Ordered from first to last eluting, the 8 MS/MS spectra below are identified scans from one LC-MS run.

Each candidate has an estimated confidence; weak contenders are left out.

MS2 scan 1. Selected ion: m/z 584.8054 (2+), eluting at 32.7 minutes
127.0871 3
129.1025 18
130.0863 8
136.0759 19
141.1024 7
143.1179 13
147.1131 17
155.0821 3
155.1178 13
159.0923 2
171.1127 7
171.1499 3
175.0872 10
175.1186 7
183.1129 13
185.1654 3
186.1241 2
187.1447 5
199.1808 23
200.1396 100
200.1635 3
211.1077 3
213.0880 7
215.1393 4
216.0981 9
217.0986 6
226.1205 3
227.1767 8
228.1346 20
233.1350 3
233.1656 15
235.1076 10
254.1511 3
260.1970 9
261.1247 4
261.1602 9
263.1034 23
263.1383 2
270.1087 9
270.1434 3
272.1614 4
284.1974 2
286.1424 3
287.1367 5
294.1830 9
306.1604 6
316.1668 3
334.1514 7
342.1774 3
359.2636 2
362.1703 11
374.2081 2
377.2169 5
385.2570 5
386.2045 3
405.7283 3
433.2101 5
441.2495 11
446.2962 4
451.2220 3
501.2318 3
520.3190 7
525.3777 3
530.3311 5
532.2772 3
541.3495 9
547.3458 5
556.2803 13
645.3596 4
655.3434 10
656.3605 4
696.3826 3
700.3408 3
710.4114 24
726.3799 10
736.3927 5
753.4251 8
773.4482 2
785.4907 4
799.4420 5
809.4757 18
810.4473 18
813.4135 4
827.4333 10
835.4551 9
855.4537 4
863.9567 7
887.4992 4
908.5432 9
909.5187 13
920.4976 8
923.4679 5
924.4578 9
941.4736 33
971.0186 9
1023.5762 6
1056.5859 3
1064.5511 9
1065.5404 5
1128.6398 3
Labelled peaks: 147.1131: y1 +K | 294.1830: y2 +F | 441.2495: y3 +F | 556.2803: y4 +D | 655.3434: y5 +V | 726.3799: y6 +A | 827.4333: y7 +T | 941.4736: y8 +N | 228.1346: b2 +NI | 342.1774: b3 +N | 129.1025: y1-H2O | 130.0863: y1-NH3 | 923.4679: y8-H2O | 924.4578: y8-NH3 | 211.1077: b2-NH3 | 200.1396: a2 | 254.1511: int. TAV-H2O | 272.1614: int. TAV | 286.1424: int. AVD | 287.1367: int. NTA | 362.1703: int. VDF | 386.2045: int. NTAV | 433.2101: int. AVDF
Likeliest peptide: NINTAVDFFK
Match confidence: 99%
Intensity explained: 37%
Precursor neutral mass: 1167.596 Da

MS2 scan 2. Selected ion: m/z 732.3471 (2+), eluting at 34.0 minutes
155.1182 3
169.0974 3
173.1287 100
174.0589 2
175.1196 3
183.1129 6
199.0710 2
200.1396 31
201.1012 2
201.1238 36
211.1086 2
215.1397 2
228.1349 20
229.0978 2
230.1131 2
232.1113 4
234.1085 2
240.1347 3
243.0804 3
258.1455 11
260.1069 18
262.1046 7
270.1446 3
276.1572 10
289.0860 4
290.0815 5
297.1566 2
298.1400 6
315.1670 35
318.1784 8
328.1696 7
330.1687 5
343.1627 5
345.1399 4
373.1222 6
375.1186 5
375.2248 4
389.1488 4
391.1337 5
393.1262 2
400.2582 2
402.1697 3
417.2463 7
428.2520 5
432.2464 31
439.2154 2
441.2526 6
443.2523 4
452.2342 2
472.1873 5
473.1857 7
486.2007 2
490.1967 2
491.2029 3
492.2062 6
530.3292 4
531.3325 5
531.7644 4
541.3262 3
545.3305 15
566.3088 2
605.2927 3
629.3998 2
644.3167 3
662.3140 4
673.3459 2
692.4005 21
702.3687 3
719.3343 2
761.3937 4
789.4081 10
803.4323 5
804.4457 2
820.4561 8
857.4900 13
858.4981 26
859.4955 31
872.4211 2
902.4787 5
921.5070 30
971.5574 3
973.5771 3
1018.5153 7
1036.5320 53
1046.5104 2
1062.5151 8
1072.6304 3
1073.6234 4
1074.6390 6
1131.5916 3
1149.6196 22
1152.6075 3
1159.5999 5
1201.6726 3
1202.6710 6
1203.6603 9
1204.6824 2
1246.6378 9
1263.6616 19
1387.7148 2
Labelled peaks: 175.1196: y1 +R | 702.3687: y5 | 789.4081: y6 +S | 902.4787: y7 +I | 1062.5151: y8 +C[Carbamidomethyl] | 531.7644: y8^2 | 174.0589: b1 +[Acetyl]-M | 289.0860: b2 +D | 402.1697: b3 +I
Likeliest peptide: [Acetyl]-MDIC[Carbamidomethyl]ISHLYNR
Match confidence: 90%
Intensity explained: 5%
Precursor neutral mass: 1462.680 Da
Probably mixed in: SLNLDTQFLGVEK (2+), giving 201.1238: b2 | 276.1572: y2 | 315.1670: b3 | 375.2248: y3 | 428.2520: b4 | 432.2464: y4 | 545.3305: y5 | 692.4005: y6 | 820.4561: y7 | 921.5070: y8 | 1036.5320: y9 | 1149.6196: y10 | 1263.6616: y11

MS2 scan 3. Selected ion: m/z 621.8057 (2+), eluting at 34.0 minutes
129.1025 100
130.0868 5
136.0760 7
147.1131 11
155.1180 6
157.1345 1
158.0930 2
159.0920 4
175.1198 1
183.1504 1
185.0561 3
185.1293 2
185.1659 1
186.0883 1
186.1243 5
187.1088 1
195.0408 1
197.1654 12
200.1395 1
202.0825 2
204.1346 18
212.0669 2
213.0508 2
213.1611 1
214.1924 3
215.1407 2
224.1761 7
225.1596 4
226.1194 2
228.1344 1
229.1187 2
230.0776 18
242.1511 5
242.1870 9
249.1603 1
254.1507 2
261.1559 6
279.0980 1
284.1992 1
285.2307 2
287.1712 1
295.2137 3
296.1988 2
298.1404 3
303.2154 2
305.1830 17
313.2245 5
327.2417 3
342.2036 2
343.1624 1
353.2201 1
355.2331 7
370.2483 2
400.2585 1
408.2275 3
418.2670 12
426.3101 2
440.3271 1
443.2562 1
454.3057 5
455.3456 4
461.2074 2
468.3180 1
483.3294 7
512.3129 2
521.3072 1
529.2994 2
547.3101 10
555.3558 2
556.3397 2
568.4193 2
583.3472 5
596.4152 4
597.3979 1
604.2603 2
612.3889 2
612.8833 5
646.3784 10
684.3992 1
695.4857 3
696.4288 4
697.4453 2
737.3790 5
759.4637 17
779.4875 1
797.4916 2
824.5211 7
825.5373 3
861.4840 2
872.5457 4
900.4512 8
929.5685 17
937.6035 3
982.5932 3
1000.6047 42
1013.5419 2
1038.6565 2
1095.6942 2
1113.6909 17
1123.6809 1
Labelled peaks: 147.1131: y1 +K | 261.1559: y2 +N | 408.2275: y3 +F | 521.3072: y4 +L | 737.3790: y6 +DT | 900.4512: y7 +Y | 1013.5419: y8 +L | 230.0776: b2 +DN | 343.1624: b3 +L | 129.1025: y1-H2O | 130.0868: y1-NH3 | 212.0669: b2-H2O | 213.0508: b2-NH3 | 202.0825: a2 | 136.0760: imm. Y
Likeliest peptide: DNLYDTLFNK
Match confidence: 90%
Intensity explained: 32%
Precursor neutral mass: 1241.597 Da
Probably mixed in: KLAGILVELTGK (2+), giving 204.1346: y2 | 242.1870: b2 | 305.1830: y3 | 313.2245: b3 | 370.2483: b4 | 418.2670: y4 | 483.3294: b5 | 547.3101: y5 | 596.4152: b6 | 646.3784: y6 | 695.4857: b7 | 759.4637: y7 | 824.5211: b8 | 872.5457: y8 | 929.5685: y9 | 1000.6047: y10 | 1038.6565: b10 | 1113.6909: y11

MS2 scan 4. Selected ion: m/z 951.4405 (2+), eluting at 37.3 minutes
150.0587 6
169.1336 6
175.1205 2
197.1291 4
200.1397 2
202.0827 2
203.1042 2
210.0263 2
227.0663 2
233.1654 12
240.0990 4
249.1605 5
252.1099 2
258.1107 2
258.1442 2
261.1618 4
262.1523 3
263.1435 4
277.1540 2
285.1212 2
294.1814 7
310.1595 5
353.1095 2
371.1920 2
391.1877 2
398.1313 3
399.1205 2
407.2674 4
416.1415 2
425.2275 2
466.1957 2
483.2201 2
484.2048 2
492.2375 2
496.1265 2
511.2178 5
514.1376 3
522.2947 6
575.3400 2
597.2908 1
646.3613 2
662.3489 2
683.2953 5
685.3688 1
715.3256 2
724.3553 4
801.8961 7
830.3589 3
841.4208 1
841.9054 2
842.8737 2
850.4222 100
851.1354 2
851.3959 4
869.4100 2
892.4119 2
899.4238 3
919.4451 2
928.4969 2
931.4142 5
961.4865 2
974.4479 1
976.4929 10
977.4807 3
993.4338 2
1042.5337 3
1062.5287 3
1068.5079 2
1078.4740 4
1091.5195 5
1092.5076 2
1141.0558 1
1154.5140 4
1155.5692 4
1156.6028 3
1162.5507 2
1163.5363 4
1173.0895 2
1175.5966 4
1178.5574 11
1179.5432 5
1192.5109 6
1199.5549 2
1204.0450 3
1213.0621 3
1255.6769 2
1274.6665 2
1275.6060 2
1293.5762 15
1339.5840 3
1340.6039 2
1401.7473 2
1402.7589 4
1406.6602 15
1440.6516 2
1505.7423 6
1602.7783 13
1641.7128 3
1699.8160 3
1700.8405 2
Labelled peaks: 391.1877: y3 +DEK | 683.2953: y5 +YE | 830.3589: y6 +F | 931.4142: y7 +T | 1078.4740: y8 +F | 1192.5109: y9 +N | 1339.5840: y10 +F | 1440.6516: y11 +T | 1641.7128: y13 +SN | 261.1618: b2 +FI | 258.1442: y2-H2O | 233.1654: a2
Likeliest peptide: FISNTFNFTFYEDEK
Match confidence: 90%
Intensity explained: 11%
Precursor neutral mass: 1900.866 Da

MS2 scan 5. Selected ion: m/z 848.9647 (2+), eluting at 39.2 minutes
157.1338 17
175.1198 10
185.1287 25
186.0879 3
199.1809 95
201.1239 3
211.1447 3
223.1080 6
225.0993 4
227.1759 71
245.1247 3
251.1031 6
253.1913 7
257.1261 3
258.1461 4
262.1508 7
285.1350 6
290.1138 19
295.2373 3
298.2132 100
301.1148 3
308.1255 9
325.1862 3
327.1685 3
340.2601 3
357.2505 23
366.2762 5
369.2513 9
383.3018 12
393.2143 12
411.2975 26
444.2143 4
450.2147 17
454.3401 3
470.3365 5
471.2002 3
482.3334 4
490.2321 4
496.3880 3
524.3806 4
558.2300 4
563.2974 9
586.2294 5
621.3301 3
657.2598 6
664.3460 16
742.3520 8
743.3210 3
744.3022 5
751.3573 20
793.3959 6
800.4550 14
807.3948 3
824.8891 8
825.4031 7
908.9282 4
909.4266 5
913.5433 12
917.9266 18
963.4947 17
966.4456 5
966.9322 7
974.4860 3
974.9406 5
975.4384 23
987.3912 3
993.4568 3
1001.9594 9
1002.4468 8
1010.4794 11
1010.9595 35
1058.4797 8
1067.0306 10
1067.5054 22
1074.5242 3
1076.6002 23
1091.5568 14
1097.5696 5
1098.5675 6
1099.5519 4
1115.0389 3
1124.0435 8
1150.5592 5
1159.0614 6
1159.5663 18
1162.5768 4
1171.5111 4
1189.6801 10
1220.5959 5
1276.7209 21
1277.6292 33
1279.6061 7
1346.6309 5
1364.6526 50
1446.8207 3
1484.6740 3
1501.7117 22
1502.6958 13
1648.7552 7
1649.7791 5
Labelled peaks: 357.2505: y3 +PLK | 470.3365: y4 +L | 800.4550: y7 +SNE | 913.5433: y8 +I | 1076.6002: y9 +Y | 1189.6801: y10 +L | 1276.7209: y11 +S | 1446.8207: y13 +GI | 251.1031: b2 +YS | 308.1255: b3 +G | 621.3301: b6 +ISL | 1098.5675: b10 | 290.1138: b3-H2O | 490.2321: b5-H2O | 223.1080: a2
Likeliest peptide: YSGISLYISNELPLK
Match confidence: 90%
Intensity explained: 14%
Precursor neutral mass: 1695.915 Da

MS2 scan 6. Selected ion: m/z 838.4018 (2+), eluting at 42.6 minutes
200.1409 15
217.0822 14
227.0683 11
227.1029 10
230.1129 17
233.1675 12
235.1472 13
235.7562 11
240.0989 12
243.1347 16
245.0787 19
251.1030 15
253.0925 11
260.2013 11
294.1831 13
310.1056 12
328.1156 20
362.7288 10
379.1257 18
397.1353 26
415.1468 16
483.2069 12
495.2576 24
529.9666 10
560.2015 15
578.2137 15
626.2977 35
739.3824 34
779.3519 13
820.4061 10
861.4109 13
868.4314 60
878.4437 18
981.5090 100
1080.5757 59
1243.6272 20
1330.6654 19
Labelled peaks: 294.1831: y2 +FK | 495.2576: y4 +NS | 626.2977: y5 +M | 739.3824: y6 +L | 868.4314: y7 +E | 981.5090: y8 +I | 1080.5757: y9 +V | 1243.6272: y10 +Y | 1330.6654: y11 +S | 245.0787: b2 +ED | 227.0683: b2-H2O | 328.1156: b3-H2O | 415.1468: b4-H2O | 578.2137: b5-H2O | 217.0822: a2 | 243.1347: int. IE | 251.1030: int. SY
Likeliest peptide: EDTSYVIELMNSFK
Match confidence: 99%
Intensity explained: 65%
Precursor neutral mass: 1674.789 Da

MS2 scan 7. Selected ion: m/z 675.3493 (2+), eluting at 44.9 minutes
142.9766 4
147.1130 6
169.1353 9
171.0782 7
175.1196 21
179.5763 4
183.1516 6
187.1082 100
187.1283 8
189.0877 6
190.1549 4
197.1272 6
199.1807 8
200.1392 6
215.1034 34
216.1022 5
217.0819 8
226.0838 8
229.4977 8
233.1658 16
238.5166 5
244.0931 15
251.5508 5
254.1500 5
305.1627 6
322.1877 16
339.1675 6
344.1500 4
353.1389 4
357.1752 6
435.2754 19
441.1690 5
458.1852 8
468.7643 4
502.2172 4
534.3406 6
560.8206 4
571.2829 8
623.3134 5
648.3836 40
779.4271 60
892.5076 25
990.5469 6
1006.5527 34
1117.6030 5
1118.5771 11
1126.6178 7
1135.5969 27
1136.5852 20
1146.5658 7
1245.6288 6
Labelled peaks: 175.1196: y1 +R | 322.1877: y2 +F | 435.2754: y3 +L | 534.3406: y4 +V | 648.3836: y5 +N | 779.4271: y6 +M | 892.5076: y7 +L | 1006.5527: y8 +N | 1135.5969: y9 +E | 215.1034: b2 +DV | 344.1500: b3 +E | 458.1852: b4 +N | 305.1627: y2-NH3 | 1118.5771: y9-NH3 | 441.1690: b4-NH3 | 187.1082: a2 | 226.0838: int. EN-H2O | 244.0931: int. EN | 339.1675: int. ENL-H2O | 357.1752: int. ENL
Likeliest peptide: DVENLMNVLFR
Match confidence: 99%
Intensity explained: 69%
Precursor neutral mass: 1348.684 Da

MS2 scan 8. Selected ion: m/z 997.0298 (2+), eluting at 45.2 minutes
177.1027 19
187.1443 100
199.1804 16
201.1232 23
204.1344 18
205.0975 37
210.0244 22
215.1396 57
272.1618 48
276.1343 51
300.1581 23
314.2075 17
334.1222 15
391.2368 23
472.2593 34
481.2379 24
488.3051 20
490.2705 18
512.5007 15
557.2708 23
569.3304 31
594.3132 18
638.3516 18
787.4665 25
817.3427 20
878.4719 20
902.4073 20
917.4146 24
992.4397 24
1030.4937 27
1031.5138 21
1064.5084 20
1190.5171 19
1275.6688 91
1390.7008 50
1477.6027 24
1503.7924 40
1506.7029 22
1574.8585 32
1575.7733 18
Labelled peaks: 488.3051: y4 | 787.4665: y6 +WI | 1275.6688: y10 | 638.3516: y10^2 | 1390.7008: y11 +D | 1503.7924: y12 +L | 215.1396: b2 +TI | 272.1618: b3 +G | 490.2705: b5 +FA | 472.2593: b5-H2O | 187.1443: a2 | 177.1027: int. GF-CO | 205.0975: int. GF | 276.1343: int. GFA | 300.1581: int. ALD
Likeliest peptide: TIGFALDPNNYWIEIVK
Match confidence: 90%
Intensity explained: 54%
Precursor neutral mass: 1992.045 Da

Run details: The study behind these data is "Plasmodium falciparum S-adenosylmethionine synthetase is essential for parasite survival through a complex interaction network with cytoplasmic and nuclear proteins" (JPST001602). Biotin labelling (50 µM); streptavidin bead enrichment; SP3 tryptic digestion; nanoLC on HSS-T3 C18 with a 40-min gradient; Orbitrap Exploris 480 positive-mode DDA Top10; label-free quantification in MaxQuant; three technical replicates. Experimental condition: organism: Plasmodium falciparum; strain: NF54; extract: streptavidin pull-down of biotinylated proteins; method: nanoLC-MS/MS Orbitrap Exploris 480 DDA positive mode. Digestion was done with trypsin. Note that fragmentation was by HCD.